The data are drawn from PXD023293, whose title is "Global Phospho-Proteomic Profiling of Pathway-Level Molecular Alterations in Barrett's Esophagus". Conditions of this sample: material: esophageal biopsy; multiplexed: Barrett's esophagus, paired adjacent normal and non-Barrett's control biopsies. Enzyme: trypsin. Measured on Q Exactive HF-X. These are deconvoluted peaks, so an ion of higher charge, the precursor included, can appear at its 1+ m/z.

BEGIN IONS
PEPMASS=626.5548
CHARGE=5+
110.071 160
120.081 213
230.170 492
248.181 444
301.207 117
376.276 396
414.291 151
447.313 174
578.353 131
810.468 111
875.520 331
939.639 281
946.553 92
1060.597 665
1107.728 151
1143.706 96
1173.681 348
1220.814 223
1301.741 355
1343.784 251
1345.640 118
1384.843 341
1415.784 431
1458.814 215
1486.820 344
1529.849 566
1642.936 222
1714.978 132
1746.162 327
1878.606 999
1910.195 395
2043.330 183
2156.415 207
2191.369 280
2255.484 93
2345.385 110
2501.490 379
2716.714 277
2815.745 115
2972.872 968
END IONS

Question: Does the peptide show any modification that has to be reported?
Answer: Yes, the peptide carries a TMT 6/10/11-plex tag on the N-terminus, a TMT 6/10/11-plex tag on K1, carbamidomethylation on C3 and a TMT 6/10/11-plex tag on K22.

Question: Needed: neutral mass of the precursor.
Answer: 3127.738 Da [(m/z − 1.00728) × 5].

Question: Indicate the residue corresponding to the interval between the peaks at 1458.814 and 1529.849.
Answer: The two peaks differ by 71.035; this matches alanine (A), residue mass 71.037.

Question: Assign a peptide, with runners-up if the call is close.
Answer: (+229.16)-K(+229.16)QC(+57.02)ANLQNAIADAEQRGELALK(+229.16) [0.98]

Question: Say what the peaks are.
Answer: {"b_5": 1060.597, "y_12": 1529.849, "intact tag": 230.170, "b_8": 1415.784, "y_1": 376.276, "b_7": 1301.741, "b_6": 1173.681, "b_9": 1486.820, "b_3": 875.520, "y_10": 1343.784, "y_13": 1642.936, "y_11": 1458.814, "y_8": 1143.706, "b_4": 946.553}